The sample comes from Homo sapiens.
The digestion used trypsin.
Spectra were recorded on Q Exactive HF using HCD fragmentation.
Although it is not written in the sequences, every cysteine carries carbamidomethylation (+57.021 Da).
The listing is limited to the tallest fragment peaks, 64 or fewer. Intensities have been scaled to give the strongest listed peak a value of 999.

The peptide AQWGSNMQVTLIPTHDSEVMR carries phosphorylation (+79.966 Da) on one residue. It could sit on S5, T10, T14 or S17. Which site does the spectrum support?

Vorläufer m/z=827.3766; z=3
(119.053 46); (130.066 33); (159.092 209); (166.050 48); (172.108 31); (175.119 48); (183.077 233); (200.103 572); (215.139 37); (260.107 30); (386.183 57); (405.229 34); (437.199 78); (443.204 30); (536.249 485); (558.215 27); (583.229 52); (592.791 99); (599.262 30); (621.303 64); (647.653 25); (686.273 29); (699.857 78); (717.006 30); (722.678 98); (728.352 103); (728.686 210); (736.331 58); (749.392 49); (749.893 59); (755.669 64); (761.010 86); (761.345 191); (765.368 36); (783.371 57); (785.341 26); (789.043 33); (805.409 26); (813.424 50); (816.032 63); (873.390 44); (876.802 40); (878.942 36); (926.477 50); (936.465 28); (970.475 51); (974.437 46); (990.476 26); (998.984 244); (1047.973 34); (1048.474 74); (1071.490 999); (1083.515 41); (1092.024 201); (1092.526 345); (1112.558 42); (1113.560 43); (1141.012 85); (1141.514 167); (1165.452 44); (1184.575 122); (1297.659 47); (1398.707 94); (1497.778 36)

Compatible with y12++ at 699.857, y14++ at 813.424 and y12 at 1398.707: S5. Not compatible: T10. The assignment to S5 agrees with y9++ at 536.249, y9 at 1071.490 and y10 at 1184.575, while the assignment to T14 does not. Putting the modification on S5 matches y9++ at 536.249, y9 at 1071.490 and y10 at 1184.575; putting it on S17 does not. The residue carrying it is S5: AQWGS[Phospho]NMQVTLIPTHDSEVMR.

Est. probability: 0.99
Fragment ions: 159.09 Imm-W, 172.11 a2, 175.12 y1, 183.08 b2-NH3, 200.10 b2, 215.14 int TL, 260.11 int MQ, 386.18 b3, 405.23 y3, 437.20 y7++, 443.20 b4, 536.25 y9++, 592.79 y10++, 621.30 y5, 699.86 y12++, 736.33 y6, 749.39 y13++, 749.89 y13++ 13C, 761.01 y19+++, 761.35 y19+++ 13C, 813.42 y14++, 873.39 y7, 878.94 y15++, 970.48 y17-H3PO4++, 974.44 y8, 998.98 y18-H3PO4++, 1047.97 y18++, 1048.47 y18++ 13C, 1071.49 y9, 1092.02 y19-H3PO4++, 1092.53 y19-H3PO4++ 13C, 1141.01 y19++, 1141.51 y19++ 13C, 1165.45 b10-H2O, 1184.58 y10, 1297.66 y11, 1398.71 y12, 1497.78 y13